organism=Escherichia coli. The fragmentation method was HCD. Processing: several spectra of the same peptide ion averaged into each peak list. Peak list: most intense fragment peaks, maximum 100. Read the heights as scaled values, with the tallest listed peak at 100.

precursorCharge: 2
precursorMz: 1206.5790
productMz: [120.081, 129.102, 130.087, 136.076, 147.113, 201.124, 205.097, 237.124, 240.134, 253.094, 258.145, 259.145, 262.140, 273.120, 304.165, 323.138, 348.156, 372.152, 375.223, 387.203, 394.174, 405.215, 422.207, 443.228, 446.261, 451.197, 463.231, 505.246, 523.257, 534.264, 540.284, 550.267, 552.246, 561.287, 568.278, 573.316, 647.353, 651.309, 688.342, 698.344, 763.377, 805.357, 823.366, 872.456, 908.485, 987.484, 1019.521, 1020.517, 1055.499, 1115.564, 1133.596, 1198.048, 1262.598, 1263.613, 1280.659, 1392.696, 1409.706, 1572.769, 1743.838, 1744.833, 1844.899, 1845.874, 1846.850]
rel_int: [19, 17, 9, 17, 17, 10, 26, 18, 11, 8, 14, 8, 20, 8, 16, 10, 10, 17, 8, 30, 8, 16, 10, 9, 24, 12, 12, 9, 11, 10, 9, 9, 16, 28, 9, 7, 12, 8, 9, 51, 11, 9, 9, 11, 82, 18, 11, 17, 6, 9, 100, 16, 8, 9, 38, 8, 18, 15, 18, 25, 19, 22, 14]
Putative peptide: FGVTYTGNYEFPQPLHDALDK
Estimated probability: 99%
Molecular formula: C112H158N26O34; Calculated mass: 2411.1434 Da; Intensity explained: 75%; Bond coverage: 16 of 20; Residues the ladder does not order: F1-G2, G7-N8, P12-Q13, P14-L15
Interpreted peaks: imm(F) 120.081 | y1-H2O 129.102 | y1-NH3 130.087 | imm(Y) 136.076 | y1 147.113 | internal VT 201.124 | b2 205.097 | internal GVT-H2O 240.134 | internal HD 253.094 | internal GVT 258.145 | y2 262.140 | internal TGN 273.120 | b3 304.165 | y3 375.223 | b4-H2O 387.203 | b4 405.215 | y4 446.261 | internal PLHD 463.231 | internal PLHDA 534.264 | a5 540.284 | b5-H2O 550.267 | y5 561.287 | b5 568.278 | internal PQPLH 573.316 | internal PLHDAL 647.353 | b6-H2O 651.309 | internal PQPLHD 688.342 | y6 698.344 | b8-NH3 823.366 | y8 908.485 | y9-NH3 1019.521 | y10 1133.596 | y11 1280.659 | y12 1409.706 | y13 1572.769 | y15 1743.838 | y15 13C 1744.833 | y16 1844.899 | y16 13C 1845.874 | y16 13C2 1846.850